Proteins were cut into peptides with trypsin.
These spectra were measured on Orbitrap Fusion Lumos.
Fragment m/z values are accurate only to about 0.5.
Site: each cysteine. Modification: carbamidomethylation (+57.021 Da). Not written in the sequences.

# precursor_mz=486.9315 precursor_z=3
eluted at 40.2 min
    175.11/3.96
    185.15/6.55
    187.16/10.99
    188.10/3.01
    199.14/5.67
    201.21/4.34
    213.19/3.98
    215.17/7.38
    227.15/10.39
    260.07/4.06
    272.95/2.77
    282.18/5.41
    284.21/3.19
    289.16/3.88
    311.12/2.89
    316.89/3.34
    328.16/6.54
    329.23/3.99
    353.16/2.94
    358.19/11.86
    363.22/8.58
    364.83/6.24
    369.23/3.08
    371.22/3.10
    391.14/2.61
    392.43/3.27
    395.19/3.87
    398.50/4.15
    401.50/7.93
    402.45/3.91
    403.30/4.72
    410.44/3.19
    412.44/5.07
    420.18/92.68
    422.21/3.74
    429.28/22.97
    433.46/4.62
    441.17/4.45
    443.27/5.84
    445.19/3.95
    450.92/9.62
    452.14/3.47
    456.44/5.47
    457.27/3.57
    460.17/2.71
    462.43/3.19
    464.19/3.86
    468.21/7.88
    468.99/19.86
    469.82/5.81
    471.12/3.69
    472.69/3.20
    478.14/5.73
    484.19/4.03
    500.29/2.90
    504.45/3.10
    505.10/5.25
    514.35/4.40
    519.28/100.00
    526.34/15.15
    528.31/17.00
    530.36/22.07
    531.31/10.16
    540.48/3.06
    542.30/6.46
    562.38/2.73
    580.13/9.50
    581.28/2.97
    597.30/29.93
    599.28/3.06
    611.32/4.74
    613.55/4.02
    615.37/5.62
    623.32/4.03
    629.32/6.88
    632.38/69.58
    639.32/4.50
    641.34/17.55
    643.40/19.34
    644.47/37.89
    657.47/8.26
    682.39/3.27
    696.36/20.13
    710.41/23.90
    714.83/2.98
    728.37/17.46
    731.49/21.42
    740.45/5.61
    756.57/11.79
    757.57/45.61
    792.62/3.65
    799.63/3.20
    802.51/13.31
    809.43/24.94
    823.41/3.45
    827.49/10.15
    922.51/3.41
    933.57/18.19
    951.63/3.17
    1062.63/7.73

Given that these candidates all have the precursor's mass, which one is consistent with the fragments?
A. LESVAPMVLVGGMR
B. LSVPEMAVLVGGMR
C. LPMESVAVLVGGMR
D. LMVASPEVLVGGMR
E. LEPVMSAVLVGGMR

Answer: B

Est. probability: 99%
Ions assigned: 175.11 is y(1), 201.21 is b(2), 282.18 is b(3)-H2O, 289.16 is y(2)-NH3, 363.22 is y(3), 420.18 is y(4), 519.28 is y(5), 526.34 is b(5), 615.37 is y(6)-NH3, 632.38 is y(6), 639.32 is b(6)-H2O, 657.47 is b(6), 710.41 is b(7)-H2O, 728.37 is b(7), 731.49 is y(7), 802.51 is y(8), 809.43 is b(8)-H2O, 827.49 is b(8), 933.57 is y(9), 1062.63 is y(10)